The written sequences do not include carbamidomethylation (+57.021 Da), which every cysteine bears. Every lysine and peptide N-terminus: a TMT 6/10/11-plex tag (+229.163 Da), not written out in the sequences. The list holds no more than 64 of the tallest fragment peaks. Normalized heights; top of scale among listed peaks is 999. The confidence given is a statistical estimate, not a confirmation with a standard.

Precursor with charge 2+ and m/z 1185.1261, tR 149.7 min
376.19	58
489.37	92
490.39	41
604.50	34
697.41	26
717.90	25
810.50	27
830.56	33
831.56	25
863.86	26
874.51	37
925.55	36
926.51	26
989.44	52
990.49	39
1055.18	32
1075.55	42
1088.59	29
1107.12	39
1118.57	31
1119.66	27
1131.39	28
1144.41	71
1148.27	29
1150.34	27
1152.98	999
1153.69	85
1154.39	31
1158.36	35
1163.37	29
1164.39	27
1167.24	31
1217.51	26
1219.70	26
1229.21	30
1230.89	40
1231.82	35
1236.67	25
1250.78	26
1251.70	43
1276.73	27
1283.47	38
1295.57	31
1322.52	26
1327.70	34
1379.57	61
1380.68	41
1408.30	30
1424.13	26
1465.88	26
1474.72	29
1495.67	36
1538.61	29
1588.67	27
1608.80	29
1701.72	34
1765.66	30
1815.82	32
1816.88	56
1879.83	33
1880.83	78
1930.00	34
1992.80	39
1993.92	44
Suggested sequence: M(ox)QQQLDEYQ(deam)ELLDIK [0.70]
Interpreted peaks:
376.19	58 [y1]
489.37	92 [y2]
490.39	41 [y2 isotope]
604.50	34 [n/a]
697.41	26 [n/a]
717.90	25 [n/a]
810.50	27 [n/a]
830.56	33 [y5]
831.56	25 [n/a]
863.86	26 [n/a]
874.51	37 [b5]
925.55	36 [n/a]
926.51	26 [n/a]
989.44	52 [b6]
990.49	39 [b6 isotope]
1055.18	32 [n/a]
1075.55	42 [n/a]
1088.59	29 [y7]
1107.12	39 [n/a]
1118.57	31 [b7]
1119.66	27 [b7 isotope]
1131.39	28 [n/a]
1144.41	71 [n/a]
1148.27	29 [n/a]
1150.34	27 [n/a]
1152.98	999 [n/a]
1153.69	85 [n/a]
1154.39	31 [n/a]
1158.36	35 [n/a]
1163.37	29 [n/a]
1164.39	27 [n/a]
1167.24	31 [n/a]
1217.51	26 [n/a]
1219.70	26 [n/a]
1229.21	30 [n/a]
1230.89	40 [n/a]
1231.82	35 [n/a]
1236.67	25 [n/a]
1250.78	26 [n/a]
1251.70	43 [y8]
1276.73	27 [n/a]
1283.47	38 [n/a]
1295.57	31 [n/a]
1322.52	26 [n/a]
1327.70	34 [n/a]
1379.57	61 [n/a]
1380.68	41 [n/a]
1408.30	30 [n/a]
1424.13	26 [n/a]
1465.88	26 [n/a]
1474.72	29 [n/a]
1495.67	36 [y10]
1538.61	29 [n/a]
1588.67	27 [n/a]
1608.80	29 [y11]
1701.72	34 [n/a]
1765.66	30 [n/a]
1815.82	32 [n/a]
1816.88	56 [n/a]
1879.83	33 [n/a]
1880.83	78 [b13]
1930.00	34 [n/a]
1992.80	39 [n/a]
1993.92	44 [b14]

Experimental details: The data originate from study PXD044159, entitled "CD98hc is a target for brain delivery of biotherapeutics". Biological source: Homo sapiens. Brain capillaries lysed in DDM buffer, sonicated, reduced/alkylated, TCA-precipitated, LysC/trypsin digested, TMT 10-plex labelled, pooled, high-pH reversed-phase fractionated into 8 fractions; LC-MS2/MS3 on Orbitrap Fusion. Digest: trypsin. Fragmentation by CID; spectra measured on Orbitrap Fusion. Fragment m/z values are accurate only to about 0.5.